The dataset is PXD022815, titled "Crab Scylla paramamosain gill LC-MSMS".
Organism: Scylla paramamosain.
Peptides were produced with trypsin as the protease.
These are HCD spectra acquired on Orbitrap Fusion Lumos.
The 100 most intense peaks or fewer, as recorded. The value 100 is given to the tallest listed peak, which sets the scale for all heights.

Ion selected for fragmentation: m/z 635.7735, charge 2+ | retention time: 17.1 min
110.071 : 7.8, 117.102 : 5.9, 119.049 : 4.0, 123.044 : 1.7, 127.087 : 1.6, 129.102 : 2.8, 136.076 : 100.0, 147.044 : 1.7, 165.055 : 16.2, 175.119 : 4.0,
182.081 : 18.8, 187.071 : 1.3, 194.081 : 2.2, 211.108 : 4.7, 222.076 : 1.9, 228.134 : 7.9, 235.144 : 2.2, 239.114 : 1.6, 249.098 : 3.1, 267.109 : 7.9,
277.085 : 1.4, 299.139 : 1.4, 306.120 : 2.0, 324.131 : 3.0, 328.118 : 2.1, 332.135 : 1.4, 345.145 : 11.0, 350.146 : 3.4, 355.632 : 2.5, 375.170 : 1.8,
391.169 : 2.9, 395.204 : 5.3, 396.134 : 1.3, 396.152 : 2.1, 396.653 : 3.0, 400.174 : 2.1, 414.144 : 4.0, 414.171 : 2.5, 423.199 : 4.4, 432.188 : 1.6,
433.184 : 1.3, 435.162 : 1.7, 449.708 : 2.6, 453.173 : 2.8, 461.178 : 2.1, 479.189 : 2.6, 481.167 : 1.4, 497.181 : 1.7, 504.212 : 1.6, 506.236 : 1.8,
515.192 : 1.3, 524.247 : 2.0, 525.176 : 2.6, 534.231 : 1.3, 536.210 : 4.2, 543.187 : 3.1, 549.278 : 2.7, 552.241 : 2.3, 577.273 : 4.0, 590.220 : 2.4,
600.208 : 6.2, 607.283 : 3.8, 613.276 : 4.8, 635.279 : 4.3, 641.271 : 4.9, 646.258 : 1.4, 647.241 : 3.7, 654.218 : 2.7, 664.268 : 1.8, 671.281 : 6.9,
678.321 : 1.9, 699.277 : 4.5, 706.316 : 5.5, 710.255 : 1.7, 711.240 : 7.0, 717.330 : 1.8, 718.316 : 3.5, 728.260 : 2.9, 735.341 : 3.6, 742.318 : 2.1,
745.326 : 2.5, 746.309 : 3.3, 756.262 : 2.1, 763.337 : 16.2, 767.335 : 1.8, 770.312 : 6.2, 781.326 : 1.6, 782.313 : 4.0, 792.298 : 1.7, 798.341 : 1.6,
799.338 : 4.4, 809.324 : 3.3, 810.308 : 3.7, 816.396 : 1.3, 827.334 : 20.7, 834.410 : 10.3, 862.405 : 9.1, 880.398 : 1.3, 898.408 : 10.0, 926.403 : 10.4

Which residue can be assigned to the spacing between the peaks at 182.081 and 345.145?
The peaks are 163.064 apart, matching tyrosine (Y) with residue mass 163.063.

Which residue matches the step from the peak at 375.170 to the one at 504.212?
Observed difference: 129.042. Matching residue: glutamate (E). Residue mass: 129.043.

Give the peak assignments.
182.081 y1, 345.145 y2, 767.335 y6, 228.134 b2, 375.170 b3, 504.212 b4, 641.271 b5, 770.312 b6, 827.334 b7, 414.171 b7++, 926.403 b8, 211.108 b2-NH3, 577.273 b5-CH4SO, 706.316 b6-CH4SO, 763.337 b7-CH4SO, 809.324 b7-H2O, 810.308 b7-NH3, 862.405 b8-CH4SO, 613.276 a5, 742.318 a6, 799.338 a7, 898.408 a8, 187.071 int. EG, 239.114 int. EH-CO, 249.098 int. EH-H2O, 267.109 int. EH, 277.085 int. M(+15.99)E, 306.120 int. HEG-H2O, 324.131 int. HEG, 396.134 int. M(+15.99)EH-H2O, 396.152 int. EHE, 414.144 int. M(+15.99)EH, 423.199 int. HEGV, 453.173 int. EHEG, 543.187 int. M(+15.99)EHE, 110.071 imm. H, 136.076 imm. Y

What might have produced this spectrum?
VQM(+15.99)EHEGVYY, 99%

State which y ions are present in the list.
y1, y2 and y6.